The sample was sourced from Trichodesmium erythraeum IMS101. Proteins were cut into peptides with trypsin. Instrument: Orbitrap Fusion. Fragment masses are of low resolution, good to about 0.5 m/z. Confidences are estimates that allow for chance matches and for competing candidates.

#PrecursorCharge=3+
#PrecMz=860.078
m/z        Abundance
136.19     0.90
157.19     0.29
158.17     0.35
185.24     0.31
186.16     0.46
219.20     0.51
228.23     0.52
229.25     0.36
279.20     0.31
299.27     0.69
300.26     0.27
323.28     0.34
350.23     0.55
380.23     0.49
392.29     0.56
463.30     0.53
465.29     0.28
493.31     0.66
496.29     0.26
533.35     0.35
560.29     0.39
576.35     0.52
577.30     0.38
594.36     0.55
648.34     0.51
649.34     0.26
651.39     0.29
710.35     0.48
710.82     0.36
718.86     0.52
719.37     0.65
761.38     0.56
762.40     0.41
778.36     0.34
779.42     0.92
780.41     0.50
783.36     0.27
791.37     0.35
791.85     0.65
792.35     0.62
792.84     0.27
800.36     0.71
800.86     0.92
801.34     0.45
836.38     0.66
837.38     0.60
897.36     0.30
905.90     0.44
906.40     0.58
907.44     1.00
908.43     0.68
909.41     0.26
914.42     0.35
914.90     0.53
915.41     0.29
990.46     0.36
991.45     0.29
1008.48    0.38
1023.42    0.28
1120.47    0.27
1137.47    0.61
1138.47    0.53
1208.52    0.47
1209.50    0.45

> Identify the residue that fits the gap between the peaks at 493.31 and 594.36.
A residue mass of 101.05, that of threonine (T), matches the observed gap of 101.05.

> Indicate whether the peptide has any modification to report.
No reportable modification.

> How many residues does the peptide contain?
Residues: 25.

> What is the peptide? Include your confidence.
#1 ANHGITGQGATEANNYIDYAINALS [near certain, 99%]

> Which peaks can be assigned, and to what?
immonium Y (136.19), a2 (158.17), b2 (186.16), y2 (219.20), b4 (380.23), a5 (465.29), b5 (493.31), b6-18 (576.35), b6 (594.36), b7 (651.39), b15^2 (718.86), b8-18 (761.38), b8 (779.42), b8 isotope (780.41), b16^2 (800.86), b9 (836.38), b10 (907.44), b10 isotope (908.43), b18^2 (914.90), b11-18 (990.46), b11 (1008.48), b20-17^2 (1023.42), b12 (1137.47), b12 isotope (1138.47), b13 (1208.52), b13 isotope (1209.50)

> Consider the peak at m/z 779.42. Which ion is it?
That's b8 at m/z 779.42, in other words the first 8 residues (ANHGITGQ), charge 1+.

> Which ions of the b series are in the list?
b2, b4, b5, b6, b7, b8, b9, b10, b11, b12, b13, b15, b16 and b18.